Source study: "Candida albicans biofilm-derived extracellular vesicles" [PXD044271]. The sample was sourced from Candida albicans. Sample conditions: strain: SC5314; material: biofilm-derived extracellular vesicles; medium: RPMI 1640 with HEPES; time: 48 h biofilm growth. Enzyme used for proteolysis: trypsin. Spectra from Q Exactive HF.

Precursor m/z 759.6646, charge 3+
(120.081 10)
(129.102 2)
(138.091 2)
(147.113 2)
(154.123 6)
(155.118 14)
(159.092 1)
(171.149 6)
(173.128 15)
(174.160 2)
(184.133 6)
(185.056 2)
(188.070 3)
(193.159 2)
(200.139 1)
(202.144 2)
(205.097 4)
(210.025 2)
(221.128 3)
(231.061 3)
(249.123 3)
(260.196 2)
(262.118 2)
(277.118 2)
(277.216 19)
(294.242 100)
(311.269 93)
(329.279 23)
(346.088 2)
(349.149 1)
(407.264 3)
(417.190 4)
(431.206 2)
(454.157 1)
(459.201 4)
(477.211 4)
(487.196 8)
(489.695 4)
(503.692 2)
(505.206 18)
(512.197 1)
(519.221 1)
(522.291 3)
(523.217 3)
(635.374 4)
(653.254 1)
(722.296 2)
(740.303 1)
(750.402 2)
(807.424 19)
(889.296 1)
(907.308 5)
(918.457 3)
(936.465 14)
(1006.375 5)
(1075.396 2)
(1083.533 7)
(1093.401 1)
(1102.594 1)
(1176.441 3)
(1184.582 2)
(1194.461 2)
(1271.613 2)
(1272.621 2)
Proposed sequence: N(deam)DDGTC(cam)KDVSTFEGDLDFLK - 0.98
Mods: deamidation on N1 and carbamidomethylation on C6; Molecular formula: C96H145N23O39S; Calculated monoisotopic mass: 2275.9791 Da; Intensity explained: 26%; Backbone bonds with an ion: 14 of 19; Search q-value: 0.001; From protein: Glucan 1,3-beta-glucosidase BGL2 (BGL2, Q5AMT2); Residues whose order the peaks leave open: N1-D2, G4-D8
Peaks accounted for:
- y7, 807.424
- int(TC(cam)KD), 505.206
- y8, 936.465
- imm. F, 120.081
- y9, 1083.533
- b8, 907.308
- b9, 1006.375
- y5, 635.374
- y3, 407.264
- y4, 522.291
- y8-H2O, 918.457
- b2, 231.061
- b11-H2O, 1176.441
- y10, 1184.582
- b11, 1194.461
- b3, 346.088
- y1, 147.113
- y6, 750.402
- y1-H2O, 129.102
- y11 iso1, 1272.621
- y2, 260.196
- b10-H2O, 1075.396
- y11, 1271.613
- b9++, 503.692
- b10, 1093.401
- b8++, 454.157
- b8-H2O, 889.296